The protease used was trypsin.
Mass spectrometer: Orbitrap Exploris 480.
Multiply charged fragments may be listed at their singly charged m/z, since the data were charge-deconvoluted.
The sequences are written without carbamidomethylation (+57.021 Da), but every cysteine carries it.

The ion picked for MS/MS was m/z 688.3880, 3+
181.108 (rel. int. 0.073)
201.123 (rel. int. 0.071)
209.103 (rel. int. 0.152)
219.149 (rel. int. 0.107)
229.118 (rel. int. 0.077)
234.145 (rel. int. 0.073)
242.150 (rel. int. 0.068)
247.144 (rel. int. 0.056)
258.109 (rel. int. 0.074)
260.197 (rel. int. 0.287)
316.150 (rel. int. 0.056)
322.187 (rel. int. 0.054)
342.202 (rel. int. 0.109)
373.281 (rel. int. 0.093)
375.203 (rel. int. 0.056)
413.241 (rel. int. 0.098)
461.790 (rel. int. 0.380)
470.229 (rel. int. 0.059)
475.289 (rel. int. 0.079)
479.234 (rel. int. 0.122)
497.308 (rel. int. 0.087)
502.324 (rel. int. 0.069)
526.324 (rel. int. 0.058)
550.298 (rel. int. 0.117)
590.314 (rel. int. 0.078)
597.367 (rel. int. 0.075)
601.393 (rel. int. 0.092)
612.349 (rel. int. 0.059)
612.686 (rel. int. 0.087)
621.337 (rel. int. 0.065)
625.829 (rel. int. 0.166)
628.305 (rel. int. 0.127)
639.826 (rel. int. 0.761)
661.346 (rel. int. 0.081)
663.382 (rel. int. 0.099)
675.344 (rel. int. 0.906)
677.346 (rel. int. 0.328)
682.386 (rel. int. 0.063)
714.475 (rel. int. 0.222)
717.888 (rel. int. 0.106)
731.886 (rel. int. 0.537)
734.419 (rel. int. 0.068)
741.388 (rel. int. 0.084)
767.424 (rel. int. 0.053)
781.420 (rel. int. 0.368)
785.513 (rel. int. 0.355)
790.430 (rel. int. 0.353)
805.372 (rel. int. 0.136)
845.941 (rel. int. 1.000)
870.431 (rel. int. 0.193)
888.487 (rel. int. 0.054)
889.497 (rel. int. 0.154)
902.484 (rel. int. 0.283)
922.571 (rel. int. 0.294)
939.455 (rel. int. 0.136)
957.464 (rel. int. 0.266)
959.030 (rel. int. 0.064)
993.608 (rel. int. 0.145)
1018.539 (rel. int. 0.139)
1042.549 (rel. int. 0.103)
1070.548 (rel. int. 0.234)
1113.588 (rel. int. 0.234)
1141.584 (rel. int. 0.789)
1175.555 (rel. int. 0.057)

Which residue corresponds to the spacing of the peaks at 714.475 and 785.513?
The residue matching the gap of 71.038 is alanine (A), residue mass 71.037.

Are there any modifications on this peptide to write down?
The answer is no.

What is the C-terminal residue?
Lysine (K)

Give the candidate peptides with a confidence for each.
LDRENIESLAHALVEIIK [99%]

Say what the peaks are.
181.108 internal AH-CO; 201.123 a2; 209.103 internal AH; 229.118 b2; 260.197 y2; 322.187 internal LAH; 342.202 internal LVE; 373.281 y3; 413.241 internal ALVE; 461.790 y8++; 470.229 b8-H2O++; 479.234 b8++; 497.308 y9++; 502.324 y4; 597.367 y11++; 601.393 y5; 612.349 y16+++; 612.686 y16+++ isotope; 628.305 b5; 639.826 b11++; 675.344 b12++; 682.386 prec-H2O+++; 714.475 y6; 731.886 b13++; 741.388 b6; 781.420 b14++; 785.513 y7; 845.941 b15++; 870.431 b7; 902.484 b16++; 922.571 y8; 939.455 b8-H2O; 957.464 b8; 959.030 b17++; 993.608 y9; 1042.549 a9; 1070.548 b9; 1113.588 a10; 1141.584 b10